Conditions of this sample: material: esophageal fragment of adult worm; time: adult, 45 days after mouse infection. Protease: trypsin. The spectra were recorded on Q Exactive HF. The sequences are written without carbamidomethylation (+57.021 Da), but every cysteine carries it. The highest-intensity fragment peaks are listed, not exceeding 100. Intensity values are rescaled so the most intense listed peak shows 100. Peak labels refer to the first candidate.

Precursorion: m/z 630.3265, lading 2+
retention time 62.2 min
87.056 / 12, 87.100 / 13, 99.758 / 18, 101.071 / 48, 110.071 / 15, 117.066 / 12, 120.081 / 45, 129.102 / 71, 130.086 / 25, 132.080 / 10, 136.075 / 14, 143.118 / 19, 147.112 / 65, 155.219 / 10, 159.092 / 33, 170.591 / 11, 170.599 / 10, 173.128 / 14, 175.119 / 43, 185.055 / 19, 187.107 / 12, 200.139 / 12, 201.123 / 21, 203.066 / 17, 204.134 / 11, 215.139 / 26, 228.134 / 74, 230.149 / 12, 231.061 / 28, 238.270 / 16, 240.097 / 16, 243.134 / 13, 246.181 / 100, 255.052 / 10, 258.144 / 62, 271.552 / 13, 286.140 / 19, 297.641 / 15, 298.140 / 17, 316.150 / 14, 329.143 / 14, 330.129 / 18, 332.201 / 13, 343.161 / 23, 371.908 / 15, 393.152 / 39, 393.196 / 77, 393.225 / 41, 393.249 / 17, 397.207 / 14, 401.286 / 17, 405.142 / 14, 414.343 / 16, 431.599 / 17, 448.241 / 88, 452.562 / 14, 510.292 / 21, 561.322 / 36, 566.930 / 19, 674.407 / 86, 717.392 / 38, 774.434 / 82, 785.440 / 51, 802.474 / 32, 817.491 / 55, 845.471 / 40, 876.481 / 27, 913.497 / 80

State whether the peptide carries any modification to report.
Nope.

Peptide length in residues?
It contains 11 residues.

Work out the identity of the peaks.
y1 (147.112), y2 (246.181), y4 (448.241), y5 (561.322), y6 (674.407), b2 (231.061), b3 (330.129), y1-H2O (129.102), y1-NH3 (130.086), y7-NH3 (785.440), y7-NH3(2+) (393.225), y8-NH3 (913.497), a2 (203.066), int(LSD-H2O) (298.140), int(LSD) (316.150), int(DVQ) (343.161), imm. Q (101.071)

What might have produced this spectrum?
DDVQQLLSDVK - 99%

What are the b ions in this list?
b2 and b3.

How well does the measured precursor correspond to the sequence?
That is an error of -1.6 ppm, since the calculated m/z is 630.3275.

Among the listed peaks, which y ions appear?
y1, y2, y4, y5 and y6.

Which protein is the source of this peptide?
phenylalanine--tRNA ligase (A0A5K4F604), residues 131 to 141 (other genes whose proteins hold it: 1).